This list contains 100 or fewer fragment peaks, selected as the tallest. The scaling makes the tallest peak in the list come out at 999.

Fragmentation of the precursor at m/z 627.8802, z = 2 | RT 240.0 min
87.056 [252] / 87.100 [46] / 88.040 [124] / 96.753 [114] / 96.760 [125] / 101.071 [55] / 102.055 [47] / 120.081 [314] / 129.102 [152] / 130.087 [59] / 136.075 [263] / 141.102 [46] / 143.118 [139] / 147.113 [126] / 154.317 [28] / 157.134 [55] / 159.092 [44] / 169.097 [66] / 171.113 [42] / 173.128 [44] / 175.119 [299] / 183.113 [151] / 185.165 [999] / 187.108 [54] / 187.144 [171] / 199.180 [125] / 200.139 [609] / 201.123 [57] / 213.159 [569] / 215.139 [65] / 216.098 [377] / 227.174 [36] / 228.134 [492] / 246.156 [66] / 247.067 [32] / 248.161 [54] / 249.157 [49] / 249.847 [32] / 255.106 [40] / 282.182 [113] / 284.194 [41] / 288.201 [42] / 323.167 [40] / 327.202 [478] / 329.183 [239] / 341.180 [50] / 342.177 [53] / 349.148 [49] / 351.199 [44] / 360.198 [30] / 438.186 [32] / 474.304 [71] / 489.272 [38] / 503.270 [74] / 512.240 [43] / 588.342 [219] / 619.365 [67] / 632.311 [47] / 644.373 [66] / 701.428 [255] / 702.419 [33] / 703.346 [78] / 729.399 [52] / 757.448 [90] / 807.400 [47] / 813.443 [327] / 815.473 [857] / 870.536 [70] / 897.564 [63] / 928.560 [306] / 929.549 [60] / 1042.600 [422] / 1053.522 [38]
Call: VLNINLNSVIR
Probability: 0.99
Elemental formula: C55H99N17O16; Mass error: +0.2 ppm; Bond coverage: 8 of 10; Precursor neutral mass: 1253.746 Da
Interpreted peaks: 87.056 (imm(N)), 169.097 (internal-SV-H2O), 175.119 (y1), 185.165 (a2), 187.108 (internal-SV), 200.139 (internal-LN-CO), 213.159 (b2), 228.134 (internal-LN), 288.201 (y2), 327.202 (b3), 342.177 (internal-NIN), 474.304 (y4), 588.342 (y5), 619.365 (parent-NH3^2), 701.428 (y6), 815.473 (y7), 928.560 (y8), 1042.600 (y9)

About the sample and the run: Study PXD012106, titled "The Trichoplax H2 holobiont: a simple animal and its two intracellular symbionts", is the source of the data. The sample comes from Trichoplax sp. H2. Conditions of this sample: material: whole animals. Peptides were generated by digestion with trypsin. Mass spectrometer: Q Exactive. Fragmentation method: HCD.